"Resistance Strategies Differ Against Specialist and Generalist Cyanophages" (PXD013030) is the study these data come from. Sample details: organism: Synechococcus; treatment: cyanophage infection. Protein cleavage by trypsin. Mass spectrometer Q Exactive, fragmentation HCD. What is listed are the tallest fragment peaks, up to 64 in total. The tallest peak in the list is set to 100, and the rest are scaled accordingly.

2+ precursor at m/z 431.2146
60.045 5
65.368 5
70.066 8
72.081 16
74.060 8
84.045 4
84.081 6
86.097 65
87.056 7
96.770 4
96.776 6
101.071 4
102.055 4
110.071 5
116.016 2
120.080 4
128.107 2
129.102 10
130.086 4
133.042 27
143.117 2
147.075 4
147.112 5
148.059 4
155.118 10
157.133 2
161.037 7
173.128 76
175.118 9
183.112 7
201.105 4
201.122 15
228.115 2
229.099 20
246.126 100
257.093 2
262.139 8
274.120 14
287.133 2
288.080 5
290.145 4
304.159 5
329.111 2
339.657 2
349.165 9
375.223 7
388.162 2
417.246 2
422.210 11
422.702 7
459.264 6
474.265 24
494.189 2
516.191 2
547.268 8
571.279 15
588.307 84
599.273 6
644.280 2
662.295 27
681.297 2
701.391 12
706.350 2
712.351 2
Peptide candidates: {"C[+57.0215]LNGLRE": 0.99}
Theoretical neutral mass: 860.4174 Da | Explained intensity: 53% | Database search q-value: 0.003 | Termini: one end was not made by the enzyme
Assignments: 148.06 -> y1 | 304.16 -> y2 | 417.25 -> y3 | 474.27 -> y4 | 588.31 -> y5 | 701.39 -> y6 | 274.12 -> b2 | 388.16 -> b3 | 287.13 -> y2-NH3 | 571.28 -> y5-NH3 | 133.04 -> a1 | 246.13 -> a2 | 422.21 -> precursor-H2O²⁺ | 422.70 -> precursor-NH3²⁺ | 84.05 -> immonium E-H2O | 86.10 -> immonium L/I | 87.06 -> immonium N | 102.06 -> immonium E